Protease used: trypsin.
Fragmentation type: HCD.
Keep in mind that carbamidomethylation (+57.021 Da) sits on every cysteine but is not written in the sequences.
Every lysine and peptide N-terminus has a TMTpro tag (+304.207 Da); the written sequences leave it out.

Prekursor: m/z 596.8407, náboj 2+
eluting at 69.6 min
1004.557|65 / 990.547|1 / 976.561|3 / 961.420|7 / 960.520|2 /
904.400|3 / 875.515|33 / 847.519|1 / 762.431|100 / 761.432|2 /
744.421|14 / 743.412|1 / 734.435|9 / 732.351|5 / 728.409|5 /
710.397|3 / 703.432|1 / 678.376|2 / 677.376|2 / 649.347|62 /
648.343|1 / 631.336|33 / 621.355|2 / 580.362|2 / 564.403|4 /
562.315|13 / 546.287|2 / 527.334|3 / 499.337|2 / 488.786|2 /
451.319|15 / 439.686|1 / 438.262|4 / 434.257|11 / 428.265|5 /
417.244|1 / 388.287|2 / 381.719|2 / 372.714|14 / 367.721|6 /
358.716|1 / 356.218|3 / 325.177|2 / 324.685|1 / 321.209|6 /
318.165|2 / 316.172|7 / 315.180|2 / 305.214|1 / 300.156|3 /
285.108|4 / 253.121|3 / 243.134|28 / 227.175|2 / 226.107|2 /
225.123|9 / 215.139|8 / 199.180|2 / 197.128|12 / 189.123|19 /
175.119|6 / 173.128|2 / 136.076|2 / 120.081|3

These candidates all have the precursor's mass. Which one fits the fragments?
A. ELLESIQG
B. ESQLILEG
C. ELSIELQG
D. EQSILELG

D fits best.

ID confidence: 0.99
Fragment ions: y2 = 189.123, IL-CO internal = 199.180, LE-CO internal = 215.139, LE-H2O internal = 225.123, IL internal = 227.175, LE internal = 243.134, y3-H2O = 300.156, whole tag = 305.214, y3 = 318.165, ILE internal = 356.218, b1 = 434.257, b2 = 562.315, a3 = 621.355, b3-H2O = 631.336, b3 = 649.347, a4 = 734.435, b4-H2O = 744.421, b4 = 762.431, a5 = 847.519, b5 = 875.515, a6 = 976.561, b6 = 1004.557